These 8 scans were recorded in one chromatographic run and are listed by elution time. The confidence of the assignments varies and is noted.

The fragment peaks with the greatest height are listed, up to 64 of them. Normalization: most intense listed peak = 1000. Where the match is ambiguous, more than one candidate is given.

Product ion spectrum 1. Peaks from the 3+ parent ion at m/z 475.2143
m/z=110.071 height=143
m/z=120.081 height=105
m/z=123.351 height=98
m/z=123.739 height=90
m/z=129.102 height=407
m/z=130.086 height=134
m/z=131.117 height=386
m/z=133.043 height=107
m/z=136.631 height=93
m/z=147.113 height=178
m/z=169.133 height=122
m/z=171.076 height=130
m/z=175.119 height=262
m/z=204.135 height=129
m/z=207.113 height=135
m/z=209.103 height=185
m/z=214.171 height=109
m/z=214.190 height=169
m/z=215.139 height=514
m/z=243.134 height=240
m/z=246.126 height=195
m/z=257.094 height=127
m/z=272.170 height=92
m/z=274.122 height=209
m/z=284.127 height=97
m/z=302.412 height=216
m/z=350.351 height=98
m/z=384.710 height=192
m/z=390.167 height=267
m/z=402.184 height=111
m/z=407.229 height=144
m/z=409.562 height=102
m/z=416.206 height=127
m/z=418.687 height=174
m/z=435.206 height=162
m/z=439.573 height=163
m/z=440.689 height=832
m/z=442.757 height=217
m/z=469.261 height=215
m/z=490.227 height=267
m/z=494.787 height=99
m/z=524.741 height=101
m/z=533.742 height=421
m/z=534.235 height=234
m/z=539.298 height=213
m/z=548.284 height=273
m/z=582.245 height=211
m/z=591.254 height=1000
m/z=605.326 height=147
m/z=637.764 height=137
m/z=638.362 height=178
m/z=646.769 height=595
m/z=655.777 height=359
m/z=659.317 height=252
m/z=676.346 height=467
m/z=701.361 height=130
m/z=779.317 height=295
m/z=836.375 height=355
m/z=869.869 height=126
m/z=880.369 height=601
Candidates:
1. LEDSVTYH[+57.0215]C[+57.0215]SR (more likely than not, 70%)
Fragment annotation: 110.07 immonium H | 133.04 immonium C(cam) | 175.12 y1 | 215.14 a2 | 243.13 b2 | 390.17 y5^2 | 440.69 y6^2 | 490.23 y7^2 | 524.74 y8-H2O^2 | 533.74 y8^2 | 582.25 y9-H2O^2 | 591.25 y9^2 | 646.77 y10-H2O^2 | 655.78 y10^2 | 779.32 y5 | 880.37 y6

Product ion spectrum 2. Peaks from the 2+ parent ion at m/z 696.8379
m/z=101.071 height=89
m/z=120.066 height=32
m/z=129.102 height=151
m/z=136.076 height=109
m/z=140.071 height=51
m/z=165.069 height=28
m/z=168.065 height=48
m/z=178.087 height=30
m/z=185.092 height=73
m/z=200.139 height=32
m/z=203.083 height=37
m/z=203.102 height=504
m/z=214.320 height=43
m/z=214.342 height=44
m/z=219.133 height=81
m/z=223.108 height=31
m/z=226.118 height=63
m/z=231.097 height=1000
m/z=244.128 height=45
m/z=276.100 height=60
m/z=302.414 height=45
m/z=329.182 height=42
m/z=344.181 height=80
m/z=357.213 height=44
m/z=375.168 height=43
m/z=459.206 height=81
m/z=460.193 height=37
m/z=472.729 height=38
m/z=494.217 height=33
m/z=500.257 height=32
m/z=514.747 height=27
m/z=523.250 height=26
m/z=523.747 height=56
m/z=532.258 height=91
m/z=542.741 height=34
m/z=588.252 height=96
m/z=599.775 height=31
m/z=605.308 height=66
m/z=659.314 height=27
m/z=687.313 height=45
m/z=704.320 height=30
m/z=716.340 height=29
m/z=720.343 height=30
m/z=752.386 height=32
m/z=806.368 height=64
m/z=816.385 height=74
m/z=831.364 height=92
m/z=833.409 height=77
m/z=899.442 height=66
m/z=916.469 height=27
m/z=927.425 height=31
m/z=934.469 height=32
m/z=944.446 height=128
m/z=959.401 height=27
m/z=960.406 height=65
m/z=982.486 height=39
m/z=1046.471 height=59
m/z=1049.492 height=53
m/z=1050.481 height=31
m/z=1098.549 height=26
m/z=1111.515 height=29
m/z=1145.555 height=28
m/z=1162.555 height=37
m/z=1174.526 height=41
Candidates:
1. TEIDKPSQM[+15.9949]QVT (almost certain, 99%)
Modified residues: oxidation on M9
Fragment annotation: 101.07 immonium Q | 120.07 y1 | 185.09 PS internal | 203.10 a2 | 219.13 y2 | 231.10 b2 | 244.13 DK internal | 276.10 QM[+15.9949] internal | 329.18 y3-H2O | 344.18 b3 | 357.21 IDK internal | 375.17 M[+15.9949]QV internal | 459.21 b4 | 514.75 b9-H2O^2 | 523.75 b9^2 | 687.31 PSQM[+15.9949]QV internal | 806.37 y7 | 899.44 b8 | 916.47 y8-H2O | 934.47 y8 | 982.49 b9-CH4SO | 1046.47 b9 | 1049.49 y9 | 1145.56 y10-NH3 | 1162.56 y10 | 1174.53 b10

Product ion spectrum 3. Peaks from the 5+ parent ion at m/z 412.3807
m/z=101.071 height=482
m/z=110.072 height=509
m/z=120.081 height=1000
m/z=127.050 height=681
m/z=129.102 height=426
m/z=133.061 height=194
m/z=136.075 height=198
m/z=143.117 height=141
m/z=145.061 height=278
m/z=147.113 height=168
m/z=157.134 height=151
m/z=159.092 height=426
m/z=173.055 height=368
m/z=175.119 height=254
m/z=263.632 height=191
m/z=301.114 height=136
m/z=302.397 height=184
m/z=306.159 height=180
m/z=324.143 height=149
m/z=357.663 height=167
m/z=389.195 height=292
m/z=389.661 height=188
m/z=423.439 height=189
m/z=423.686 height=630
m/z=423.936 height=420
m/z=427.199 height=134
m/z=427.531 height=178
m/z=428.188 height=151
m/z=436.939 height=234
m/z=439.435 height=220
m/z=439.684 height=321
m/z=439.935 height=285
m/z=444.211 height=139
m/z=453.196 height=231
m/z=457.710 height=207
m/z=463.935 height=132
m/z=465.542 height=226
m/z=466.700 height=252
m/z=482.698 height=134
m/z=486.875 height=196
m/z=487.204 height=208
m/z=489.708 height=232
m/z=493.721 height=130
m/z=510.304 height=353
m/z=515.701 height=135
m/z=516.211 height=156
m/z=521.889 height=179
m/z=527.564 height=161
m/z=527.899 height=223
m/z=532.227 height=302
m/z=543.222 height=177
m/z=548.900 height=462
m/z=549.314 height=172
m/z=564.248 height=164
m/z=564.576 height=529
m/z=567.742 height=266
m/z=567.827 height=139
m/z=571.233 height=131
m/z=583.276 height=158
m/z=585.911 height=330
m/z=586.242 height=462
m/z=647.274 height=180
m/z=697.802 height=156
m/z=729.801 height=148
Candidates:
1. IGDQWDK[+57.0215]QHDMGHM[+15.9949]MR (about even, 50%)
2. IGDQWDKQH[+57.0215]DMGHM[+15.9949]MR (less likely, 10%)
3. [+57.0215]-IGDQWDKQHDMGHM[+15.9949]MR (less likely, 5%)
Fragment annotation, assuming the first: 101.07 immonium Q | 110.07 immonium H | 143.12 a2 | 159.09 immonium W | 175.12 y1 | 301.11 GDQ internal | 306.16 y2 | 324.14 y5^2 | 357.66 y6-CH4SO^2 | 389.20 y3-CH4SO | 389.66 y6^2 | 427.53 b10^3 | 453.20 y3 | 486.88 y11^3 | 487.20 y11^3 13C | 515.70 y8^2 | 548.90 y12^3 | 583.28 b9^2 | 647.27 y5 | 697.80 b11-NH3^2 | 729.80 y11^2

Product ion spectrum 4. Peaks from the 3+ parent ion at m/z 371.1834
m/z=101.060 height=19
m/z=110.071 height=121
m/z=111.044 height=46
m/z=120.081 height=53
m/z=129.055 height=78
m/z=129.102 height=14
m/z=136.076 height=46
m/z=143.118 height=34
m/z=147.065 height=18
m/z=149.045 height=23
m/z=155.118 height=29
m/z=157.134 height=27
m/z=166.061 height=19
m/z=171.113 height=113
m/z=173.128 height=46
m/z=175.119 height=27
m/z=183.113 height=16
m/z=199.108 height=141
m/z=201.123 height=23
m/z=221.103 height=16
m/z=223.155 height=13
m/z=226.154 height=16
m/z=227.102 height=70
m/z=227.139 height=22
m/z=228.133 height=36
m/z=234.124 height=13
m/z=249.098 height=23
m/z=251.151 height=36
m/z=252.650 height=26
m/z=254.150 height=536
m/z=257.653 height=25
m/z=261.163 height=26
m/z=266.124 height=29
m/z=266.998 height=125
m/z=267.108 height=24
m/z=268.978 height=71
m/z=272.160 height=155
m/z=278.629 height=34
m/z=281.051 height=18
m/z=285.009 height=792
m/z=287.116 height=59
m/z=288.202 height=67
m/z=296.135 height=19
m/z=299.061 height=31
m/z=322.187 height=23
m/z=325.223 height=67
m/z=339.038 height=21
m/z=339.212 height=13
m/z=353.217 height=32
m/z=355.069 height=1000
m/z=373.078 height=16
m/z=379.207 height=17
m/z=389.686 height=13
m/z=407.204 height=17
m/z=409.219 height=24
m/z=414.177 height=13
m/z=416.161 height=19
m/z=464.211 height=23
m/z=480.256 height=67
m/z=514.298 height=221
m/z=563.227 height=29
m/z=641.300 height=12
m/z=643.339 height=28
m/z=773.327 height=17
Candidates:
1. ALHQVFEHM (more likely than not, 75%)
Fragment annotation: 110.07 immonium H | 120.08 immonium F | 157.13 a2 | 287.12 y2 | 322.19 b3 | 416.16 y3 | 464.21 y7^2 | 563.23 y4 | 773.33 y6-NH3

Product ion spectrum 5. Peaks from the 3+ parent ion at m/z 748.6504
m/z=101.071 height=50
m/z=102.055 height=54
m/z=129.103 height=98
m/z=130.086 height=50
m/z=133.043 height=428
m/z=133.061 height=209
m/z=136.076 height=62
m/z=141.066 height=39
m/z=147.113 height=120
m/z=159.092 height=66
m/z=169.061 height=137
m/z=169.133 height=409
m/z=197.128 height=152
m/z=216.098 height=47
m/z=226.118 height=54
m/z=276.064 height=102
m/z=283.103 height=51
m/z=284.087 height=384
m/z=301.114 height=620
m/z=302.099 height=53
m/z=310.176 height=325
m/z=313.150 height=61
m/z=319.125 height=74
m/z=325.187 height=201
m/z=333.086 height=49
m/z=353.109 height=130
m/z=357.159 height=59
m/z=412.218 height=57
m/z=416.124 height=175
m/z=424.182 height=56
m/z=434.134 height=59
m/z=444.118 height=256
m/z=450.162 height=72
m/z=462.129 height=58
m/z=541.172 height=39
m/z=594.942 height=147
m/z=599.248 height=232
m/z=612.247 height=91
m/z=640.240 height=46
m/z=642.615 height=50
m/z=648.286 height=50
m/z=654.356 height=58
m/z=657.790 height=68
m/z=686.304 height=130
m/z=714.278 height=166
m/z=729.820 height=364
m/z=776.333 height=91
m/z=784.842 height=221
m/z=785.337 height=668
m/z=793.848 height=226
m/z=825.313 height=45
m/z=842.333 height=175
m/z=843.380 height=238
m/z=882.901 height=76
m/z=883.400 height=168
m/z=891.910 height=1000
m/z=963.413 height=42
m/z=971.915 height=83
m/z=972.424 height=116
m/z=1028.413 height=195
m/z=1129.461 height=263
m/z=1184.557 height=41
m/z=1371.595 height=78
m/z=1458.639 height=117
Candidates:
1. EGDC[+57.0215]PVQSGK[+57.0215]TWQDC[+57.0215]EYK (highly likely, 90%)
Modified residues: carbamidomethylation on C4, carbamidomethylation on K10 and carbamidomethylation on C15
Fragment annotation: 101.07 immonium Q | 102.06 a1 | 129.10 y1-H2O | 130.09 y1-NH3 | 133.04 immonium C(cam) | 136.08 immonium Y | 147.11 y1 | 159.09 immonium W | 169.06 b2-H2O | 169.13 PV-CO internal | 197.13 PV internal | 216.10 QS internal | 276.06 DC[+57.0215] internal | 284.09 b3-H2O | 302.10 b3 | 310.18 y2 | 325.19 PVQ internal | 333.09 GDC[+57.0215] internal | 357.16 C[+57.0215]PV internal | 412.22 PVQS internal | 434.13 a4 | 444.12 b4-H2O | 462.13 b4 | 541.17 b5-H2O | 599.25 y4 | 640.24 b6-H2O | 648.29 y15^3 | 654.36 PVQSGK[+57.0215] internal | 657.79 y9^2 | 686.30 y10^2 | 714.28 y5 | 729.82 y11^2 | 784.84 y12-H2O^2 | 785.34 y12-NH3^2 | 793.85 y12^2 | 825.31 y6-NH3 | 842.33 y6 | 843.38 y13^2 | 882.90 y14-H2O^2 | 883.40 y14-NH3^2 | 891.91 y14^2 | 963.41 y15-NH3^2 | 971.92 y15^2 | 972.42 y15^2 13C | 1028.41 y7 | 1129.46 y8 | 1371.60 y10 | 1458.64 y11

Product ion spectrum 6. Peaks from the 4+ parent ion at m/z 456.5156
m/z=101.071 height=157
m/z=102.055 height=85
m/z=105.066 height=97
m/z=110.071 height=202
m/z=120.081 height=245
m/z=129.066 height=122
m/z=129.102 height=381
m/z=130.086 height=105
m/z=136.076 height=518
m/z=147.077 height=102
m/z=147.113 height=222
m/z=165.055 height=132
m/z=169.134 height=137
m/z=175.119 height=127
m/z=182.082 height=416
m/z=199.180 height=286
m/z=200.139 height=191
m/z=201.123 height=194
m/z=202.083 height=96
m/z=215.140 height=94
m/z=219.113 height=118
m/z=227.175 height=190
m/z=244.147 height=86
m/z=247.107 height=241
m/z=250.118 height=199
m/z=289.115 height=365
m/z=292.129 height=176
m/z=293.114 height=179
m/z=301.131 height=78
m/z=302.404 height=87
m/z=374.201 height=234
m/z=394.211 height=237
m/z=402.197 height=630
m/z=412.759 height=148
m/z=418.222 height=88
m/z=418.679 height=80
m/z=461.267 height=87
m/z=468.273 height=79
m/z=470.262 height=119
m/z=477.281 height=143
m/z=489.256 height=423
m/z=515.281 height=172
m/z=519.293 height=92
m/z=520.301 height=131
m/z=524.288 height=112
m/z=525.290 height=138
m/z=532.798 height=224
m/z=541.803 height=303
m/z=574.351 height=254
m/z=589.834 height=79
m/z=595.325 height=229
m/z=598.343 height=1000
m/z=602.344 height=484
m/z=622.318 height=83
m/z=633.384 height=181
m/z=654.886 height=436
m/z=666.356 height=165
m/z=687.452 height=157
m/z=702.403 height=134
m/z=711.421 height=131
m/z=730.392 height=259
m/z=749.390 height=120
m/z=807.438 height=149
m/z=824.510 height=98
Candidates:
1. SSNLIILEEHLK[+57.0215]NKK (less likely, 35%)
2. SSNLIILEEHLKNK[+57.0215]K (less likely, 35%)
Fragment annotation, assuming the first: 102.06 immonium E | 110.07 immonium H | 129.10 y1-H2O | 130.09 y1-NH3 | 147.08 a2 | 147.11 y1 | 289.12 b3 | 374.20 a4 | 402.20 b4 | 412.76 y6^2 | 468.27 y7-H2O^2 | 477.28 y7^2 | 515.28 b5 | 532.80 y8-H2O^2 | 541.80 y8^2 | 589.83 y9-NH3^2 | 598.34 y9^2 | 654.89 y10^2 | 687.45 y5 | 711.42 y11^2 | 824.51 y6

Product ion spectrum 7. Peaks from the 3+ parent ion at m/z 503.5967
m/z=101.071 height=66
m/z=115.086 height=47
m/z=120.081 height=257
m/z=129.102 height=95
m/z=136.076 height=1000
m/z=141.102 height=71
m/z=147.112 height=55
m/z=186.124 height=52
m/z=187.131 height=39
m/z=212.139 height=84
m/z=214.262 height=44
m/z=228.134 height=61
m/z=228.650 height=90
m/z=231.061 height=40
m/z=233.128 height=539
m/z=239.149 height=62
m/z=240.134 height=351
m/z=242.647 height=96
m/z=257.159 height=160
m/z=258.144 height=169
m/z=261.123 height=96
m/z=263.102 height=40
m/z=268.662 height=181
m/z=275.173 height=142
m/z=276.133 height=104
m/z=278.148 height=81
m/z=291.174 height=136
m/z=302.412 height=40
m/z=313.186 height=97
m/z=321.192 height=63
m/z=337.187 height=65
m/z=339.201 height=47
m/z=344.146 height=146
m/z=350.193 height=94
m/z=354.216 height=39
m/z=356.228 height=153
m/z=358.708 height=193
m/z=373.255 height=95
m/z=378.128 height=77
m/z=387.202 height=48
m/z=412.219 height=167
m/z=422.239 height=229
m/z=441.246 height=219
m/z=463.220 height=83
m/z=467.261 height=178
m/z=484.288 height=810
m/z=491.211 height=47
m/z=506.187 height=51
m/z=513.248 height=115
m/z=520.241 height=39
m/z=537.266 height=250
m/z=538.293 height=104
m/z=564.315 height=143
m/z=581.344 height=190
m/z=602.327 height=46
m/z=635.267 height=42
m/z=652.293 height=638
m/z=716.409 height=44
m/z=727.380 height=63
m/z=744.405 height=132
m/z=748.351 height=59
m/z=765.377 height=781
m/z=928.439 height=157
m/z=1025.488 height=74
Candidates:
1. AK[+57.0215]VQPYLDDFQK (about even, 50%)
2. [+57.0215]-AKVQPYLDDFQK (less likely, 20%)
Fragment annotation, assuming the first: 101.07 immonium Q | 120.08 b2-H2O^2 | 129.10 y1-H2O | 136.08 immonium Y | 147.11 y1 | 228.13 VQ internal | 231.06 DD internal | 233.13 PY-CO internal | 239.15 b2-H2O | 240.13 b2-NH3 | 242.65 b4^2 | 257.16 b2 | 258.14 y2-NH3 | 261.12 PY internal | 263.10 DF internal | 275.17 y2 | 276.13 FQ internal | 291.17 b5^2 | 339.20 b3-NH3 | 344.15 LDD internal | 356.23 b3 | 378.13 DDF internal | 422.24 y3 | 467.26 b4-NH3 | 484.29 b4 | 491.21 LDDF internal | 506.19 DDFQ internal | 513.25 y8^2 | 520.24 y4-NH3 | 537.27 y4 | 564.32 b5-NH3 | 581.34 b5 | 635.27 y5-NH3 | 652.29 y5 | 716.41 a6 | 727.38 b6-NH3 | 744.41 b6 | 748.35 y6-NH3 | 765.38 y6 | 928.44 y7 | 1025.49 y8

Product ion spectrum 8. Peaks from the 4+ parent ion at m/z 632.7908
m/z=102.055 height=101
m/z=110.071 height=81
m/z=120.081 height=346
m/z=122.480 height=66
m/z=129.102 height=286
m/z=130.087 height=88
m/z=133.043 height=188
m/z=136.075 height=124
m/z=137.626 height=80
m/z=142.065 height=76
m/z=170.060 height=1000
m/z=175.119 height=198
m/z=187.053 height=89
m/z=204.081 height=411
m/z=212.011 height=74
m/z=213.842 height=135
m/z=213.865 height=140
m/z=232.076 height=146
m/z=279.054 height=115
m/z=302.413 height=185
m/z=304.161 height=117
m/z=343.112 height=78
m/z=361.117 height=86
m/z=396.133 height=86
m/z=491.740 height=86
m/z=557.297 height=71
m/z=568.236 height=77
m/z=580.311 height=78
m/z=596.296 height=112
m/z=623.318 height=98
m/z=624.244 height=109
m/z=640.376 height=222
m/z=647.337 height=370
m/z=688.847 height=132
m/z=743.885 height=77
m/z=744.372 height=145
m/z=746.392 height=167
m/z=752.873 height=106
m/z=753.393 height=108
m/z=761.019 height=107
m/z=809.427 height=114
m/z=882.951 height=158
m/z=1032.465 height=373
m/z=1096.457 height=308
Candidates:
1. C[+57.0215]AEENC[+57.0215]FIQK[+57.0215]SDDKVTLEER (more likely than not, 65%)
2. C[+57.0215]AEENC[+57.0215]FIQKSDDK[+57.0215]VTLEER (less likely, 5%)
Fragment annotation, assuming the first: 102.06 immonium E | 120.08 immonium F | 133.04 a1 | 175.12 y1 | 204.08 a2 | 232.08 b2 | 304.16 y2 | 343.11 b3-H2O | 361.12 b3 | 596.30 y10^2 | 647.34 y5 | 688.85 y11^2 | 743.89 y12-H2O^2 | 744.37 y12-NH3^2 | 746.39 y6 | 752.87 y12^2 | 809.43 y13^2 | 882.95 y14^2

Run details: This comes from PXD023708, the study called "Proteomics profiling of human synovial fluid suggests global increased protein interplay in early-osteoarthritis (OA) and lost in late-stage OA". The sample comes from Homo sapiens. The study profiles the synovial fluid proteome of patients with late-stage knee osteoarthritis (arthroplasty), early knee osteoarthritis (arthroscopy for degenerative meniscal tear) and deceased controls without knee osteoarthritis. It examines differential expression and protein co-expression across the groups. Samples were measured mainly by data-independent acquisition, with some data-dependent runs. The protease used was trypsin. Fragmentation by HCD; spectra measured on Q Exactive HF-X.